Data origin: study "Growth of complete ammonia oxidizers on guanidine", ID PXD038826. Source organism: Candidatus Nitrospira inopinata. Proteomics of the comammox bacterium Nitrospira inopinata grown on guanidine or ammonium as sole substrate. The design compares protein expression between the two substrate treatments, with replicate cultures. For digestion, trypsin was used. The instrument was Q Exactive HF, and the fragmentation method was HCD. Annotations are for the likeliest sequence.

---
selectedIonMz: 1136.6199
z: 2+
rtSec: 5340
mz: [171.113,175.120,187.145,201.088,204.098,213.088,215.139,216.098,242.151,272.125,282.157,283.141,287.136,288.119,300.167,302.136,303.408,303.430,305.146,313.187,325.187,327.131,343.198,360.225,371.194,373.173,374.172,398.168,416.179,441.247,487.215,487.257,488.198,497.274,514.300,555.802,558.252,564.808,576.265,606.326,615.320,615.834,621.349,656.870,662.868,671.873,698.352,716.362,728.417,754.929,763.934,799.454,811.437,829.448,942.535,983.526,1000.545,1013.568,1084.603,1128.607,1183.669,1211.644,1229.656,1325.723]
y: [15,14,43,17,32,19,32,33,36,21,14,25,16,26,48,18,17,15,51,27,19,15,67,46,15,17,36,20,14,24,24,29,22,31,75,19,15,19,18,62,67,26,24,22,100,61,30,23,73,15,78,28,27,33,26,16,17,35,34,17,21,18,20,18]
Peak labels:
m/z 204.098: y2
m/z 305.146: y3
m/z 576.265: y6
m/z 215.139: b2
m/z 343.198: b3
m/z 514.300: b4
m/z 1000.545: b8
m/z 1128.607: b9
m/z 1229.656: b10
m/z 671.873: b11^2
m/z 728.417: b12^2
m/z 763.934: b13^2
m/z 799.454: b14^2
m/z 287.136: y3-18
m/z 288.119: y3-17
m/z 416.179: y4-18
m/z 487.215: y5-18
m/z 488.198: y5-17
m/z 558.252: y6-18
m/z 325.187: b3-18
m/z 497.274: b4-17
m/z 983.526: b8-17
m/z 1211.644: b10-18
m/z 606.326: b10-18^2
m/z 1325.723: b11-17
m/z 662.868: b11-18^2
m/z 754.929: b13-18^2
m/z 187.145: a2
m/z 171.113: int AV
m/z 201.088: int AE
m/z 216.098: int TN
m/z 242.151: int IQ
m/z 272.125: int AAE
m/z 300.167: int QK[Carbamyl]
m/z 302.136: int AET
m/z 313.187: int AAVA
m/z 371.194: int ELQ
m/z 373.173: int AAET
m/z 374.172: int PFE
m/z 487.257: int PFEL
m/z 716.362: int PFELQT
Top candidate: TIQK[Carbamyl]PFELQTLLAAVAAETNA
Est. probability: 90%
PTMs: carbamylation on K4; Molecular formula: C101H166N26O33; Calculated mass: 2271.2111 Da; Error: +6.2 ppm; Cleavages seen: 13 of 20; Protein: Signal transduction response regulator, receiver domain (NITINOP_1102, A0A0S4KRW6); Position in protein: 103-123; Taxon: Candidatus Nitrospira; Measured neutral mass: 2271.225 Da; Order not shown by the fragments: T1-I2, P5-L8, A16-E18, N20-A21